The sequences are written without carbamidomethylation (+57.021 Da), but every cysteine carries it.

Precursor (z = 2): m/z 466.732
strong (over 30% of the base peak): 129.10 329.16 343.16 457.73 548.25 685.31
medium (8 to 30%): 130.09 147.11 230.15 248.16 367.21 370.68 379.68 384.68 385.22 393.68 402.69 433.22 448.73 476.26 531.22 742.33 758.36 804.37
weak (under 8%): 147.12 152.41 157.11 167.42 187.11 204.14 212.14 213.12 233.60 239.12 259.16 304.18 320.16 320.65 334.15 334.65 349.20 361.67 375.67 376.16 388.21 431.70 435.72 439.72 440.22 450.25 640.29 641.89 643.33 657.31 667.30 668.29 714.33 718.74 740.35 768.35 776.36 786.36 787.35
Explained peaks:
| m/z | ion |
|---|---|
| 129.10 | y1-H2O |
| 130.09 | y1-NH3 |
| 147.11 | y1 |
| 230.15 | y2-H2O |
| 239.12 | internal HT |
| 248.16 | y2 |
| 304.18 | b2 |
| 334.15 | b5-H2O^2 |
| 334.65 | b5-NH3^2 |
| 343.16 | b5^2 |
| 367.21 | y3-H2O |
| 384.68 | b6-H2O^2 |
| 385.22 | y3 |
| 393.68 | b6^2 |
| 433.22 | b3 |
| 457.73 | precursor-H2O^2 |
| 531.22 | b4-NH3 |
| 548.25 | b4 |
| 657.31 | a5 |
| 667.30 | b5-H2O |
| 668.29 | b5-NH3 |
| 685.31 | b5 |
| 758.36 | a6 |
| 768.35 | b6-H2O |
| 776.36 | y6 |
| 786.36 | b6 |
Interpretation: RFEDHTK
Posterior probability: 99%
PTMs: none
Protein match: Small ribosomal subunit protein RACK1 (LOC113499550, A0A7E5W5F8)
Residues: 100-106
Taxon: Trichoplusia ni
Neutral mass: 931.449 Da
Stretches of unproven order: none

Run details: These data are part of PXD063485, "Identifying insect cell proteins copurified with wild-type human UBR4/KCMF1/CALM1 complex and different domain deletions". Derived from Trichoplusia ni. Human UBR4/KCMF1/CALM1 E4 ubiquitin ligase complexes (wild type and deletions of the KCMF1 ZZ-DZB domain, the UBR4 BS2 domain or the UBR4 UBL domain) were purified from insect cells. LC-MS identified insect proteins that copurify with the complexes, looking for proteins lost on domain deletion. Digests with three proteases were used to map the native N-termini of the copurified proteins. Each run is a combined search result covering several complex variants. The sample: strain: High Five cells; material: purified recombinant human UBR4/KCMF1/CALM1 complex with copurified insect proteins; extract: HisTrap affinity and size-exclusion purification. Digestion: trypsin. Tandem mass spectra were obtained on Orbitrap Exploris 480 by means of HCD fragmentation.